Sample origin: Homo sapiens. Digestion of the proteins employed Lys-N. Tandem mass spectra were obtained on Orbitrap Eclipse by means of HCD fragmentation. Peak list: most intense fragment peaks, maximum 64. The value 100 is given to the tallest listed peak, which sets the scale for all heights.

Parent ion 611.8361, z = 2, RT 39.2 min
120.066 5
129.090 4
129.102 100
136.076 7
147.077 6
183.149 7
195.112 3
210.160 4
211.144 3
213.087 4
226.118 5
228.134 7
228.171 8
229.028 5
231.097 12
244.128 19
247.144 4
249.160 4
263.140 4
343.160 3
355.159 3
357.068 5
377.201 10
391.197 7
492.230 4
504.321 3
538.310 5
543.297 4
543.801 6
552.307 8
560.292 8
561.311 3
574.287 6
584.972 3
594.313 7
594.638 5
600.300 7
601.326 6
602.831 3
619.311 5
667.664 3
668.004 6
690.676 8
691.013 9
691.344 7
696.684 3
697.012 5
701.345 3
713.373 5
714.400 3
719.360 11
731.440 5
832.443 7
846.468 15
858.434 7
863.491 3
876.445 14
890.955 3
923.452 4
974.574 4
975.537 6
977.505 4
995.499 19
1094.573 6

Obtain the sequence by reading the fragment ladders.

A precursor at m/z 611.8361 with charge 2+ means a neutral mass of 1221.658 Da.

y series, reading in from the C-terminus, initial value water plus a proton (19.018):
y1 120.066: +101.048 = T
y3 377.201: +257.135 = possibly A + W, or E + K, or R + T (order not shown)
y4 492.230: +115.029 = D
y6 719.360: +227.130 = possibly A + R, or L/I + N, or Q + V (order not shown)
y7 832.443: +113.083 = L/I
y8 995.499: +163.056 = Y
y9 1094.573: +99.074 = V
Last y ion to MH+: 128.09 = K

In the b series, reading runs from the N-terminus and begins at a proton (1.007):
b2 228.171: +227.164 = possibly K + V (order not shown)
b4 504.321: +276.150 = possibly L/I + Y (order not shown)
b6 731.440: +227.119 = possibly A + R, or L/I + N, or Q + V (order not shown)
b7 846.468: +115.028 = D
b8 974.574: +128.106 = K
Step from the last b ion to MH+ less water: 230.08 = possibly E + T (order not shown)

b 974.574 plus y 120.066 differs from the neutral mass plus two protons by 129.03 = E

Together the steps give KVYL<227.119>DKET, with each open stretch written as its mass. L = Leu or Ile.

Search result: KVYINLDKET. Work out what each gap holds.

227.119 = NL (calculated 227.127)
Peptide mass: 1221.661 Da (calculated).

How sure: 0.99
Peak identities: 120.07 y1; 377.20 y3; 492.23 y4; 719.36 y6; 832.44 y7; 995.50 y8; 1094.57 y9; 228.17 b2; 504.32 b4; 731.44 b6; 846.47 b7; 974.57 b8; 552.31 b9^2+; 231.10 y2-H2O; 701.35 y6-H2O; 977.51 y8-H2O; 210.16 b2-H2O; 211.14 b2-NH3; 601.33 b5-NH3; 543.30 b9-H2O^2+; 543.80 b9-NH3^2+; 602.83 parent-H2O^2+; 343.16 int. NLD; 391.20 int. YIN; 136.08 imm(Y)